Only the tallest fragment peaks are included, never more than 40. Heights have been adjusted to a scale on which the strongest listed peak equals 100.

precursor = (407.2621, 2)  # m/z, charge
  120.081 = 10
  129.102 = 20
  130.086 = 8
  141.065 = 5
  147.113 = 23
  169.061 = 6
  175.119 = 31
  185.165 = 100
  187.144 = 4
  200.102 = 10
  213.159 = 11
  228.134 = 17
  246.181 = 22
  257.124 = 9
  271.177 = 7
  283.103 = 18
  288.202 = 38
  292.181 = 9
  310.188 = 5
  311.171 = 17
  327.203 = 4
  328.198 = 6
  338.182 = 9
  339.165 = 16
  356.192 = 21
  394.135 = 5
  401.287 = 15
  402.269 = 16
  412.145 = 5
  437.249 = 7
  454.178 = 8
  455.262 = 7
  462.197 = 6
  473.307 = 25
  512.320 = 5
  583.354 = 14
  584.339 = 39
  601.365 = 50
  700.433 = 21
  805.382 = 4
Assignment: IVAELLR
How sure: possible
Runners-up: LVAELIR (possible)
I/L variants: identical fragment masses.
Annotation, assuming the first:
y1	175.12
a2	185.17
b2	213.16
y2-NH3	271.18
y2	288.20
y5-H2O 2+	292.18
y3	401.29
y4-H2O	512.32
y5-H2O	583.35
y5-NH3	584.34
y5	601.37
y6	700.43

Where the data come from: The sample comes from Marchantia polymorpha. Peptides were generated by digestion with trypsin. Fragmentation: HCD; instrument: Orbitrap Exploris 480.